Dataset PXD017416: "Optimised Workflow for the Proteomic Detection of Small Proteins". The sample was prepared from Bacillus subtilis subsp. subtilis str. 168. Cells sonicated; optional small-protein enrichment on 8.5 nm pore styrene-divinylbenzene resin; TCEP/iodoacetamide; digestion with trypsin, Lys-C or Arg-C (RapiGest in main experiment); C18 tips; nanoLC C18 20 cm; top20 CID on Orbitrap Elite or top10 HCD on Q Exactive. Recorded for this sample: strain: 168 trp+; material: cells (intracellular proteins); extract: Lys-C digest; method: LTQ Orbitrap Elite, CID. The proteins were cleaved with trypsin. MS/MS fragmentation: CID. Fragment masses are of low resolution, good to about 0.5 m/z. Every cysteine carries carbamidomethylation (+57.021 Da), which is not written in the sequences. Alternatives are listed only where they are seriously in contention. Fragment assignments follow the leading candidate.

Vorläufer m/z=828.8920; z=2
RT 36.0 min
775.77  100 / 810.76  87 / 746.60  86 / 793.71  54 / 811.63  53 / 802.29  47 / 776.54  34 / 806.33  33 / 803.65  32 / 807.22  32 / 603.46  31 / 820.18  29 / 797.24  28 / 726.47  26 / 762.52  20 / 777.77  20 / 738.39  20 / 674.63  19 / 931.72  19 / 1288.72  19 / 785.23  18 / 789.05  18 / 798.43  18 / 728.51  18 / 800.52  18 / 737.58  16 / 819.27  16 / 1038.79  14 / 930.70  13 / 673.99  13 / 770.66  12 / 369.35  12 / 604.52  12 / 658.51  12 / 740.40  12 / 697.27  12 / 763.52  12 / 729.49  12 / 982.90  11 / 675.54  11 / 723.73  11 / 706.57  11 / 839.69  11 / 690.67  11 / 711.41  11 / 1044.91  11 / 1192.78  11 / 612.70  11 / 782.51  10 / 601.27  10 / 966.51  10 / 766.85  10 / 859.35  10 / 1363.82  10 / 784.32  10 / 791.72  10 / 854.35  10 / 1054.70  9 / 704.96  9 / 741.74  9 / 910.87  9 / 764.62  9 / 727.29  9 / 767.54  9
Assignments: b3 369.35 | b5 603.46 | b5 isotope 604.52 | b6 674.63 | y7 726.47 | y7 isotope 727.29 | b14++ 746.60 | b7 803.65 | prec-H2O++ 820.18 | b8 931.72 | y9-NH3 966.51 | y10 1054.70 | b10 1192.78 | y12 1288.72 | b13 1363.82
Peptide matches:
1. RLVSFAEQNM[Oxidation]GGGQF (prob. 99%)
PTMs: oxidation on M10 | Molecular formula: C71H109N21O23S | Calculated mass: 1655.7726 Da | Share of listed intensity explained: 26% | Bond coverage: 8 of 14 | Source protein: Alpha type acid-soluble spore protein SspA (sspA, A0A0D1LBP7) | Residues: 55-69 | Taxon: Bacillus subtilis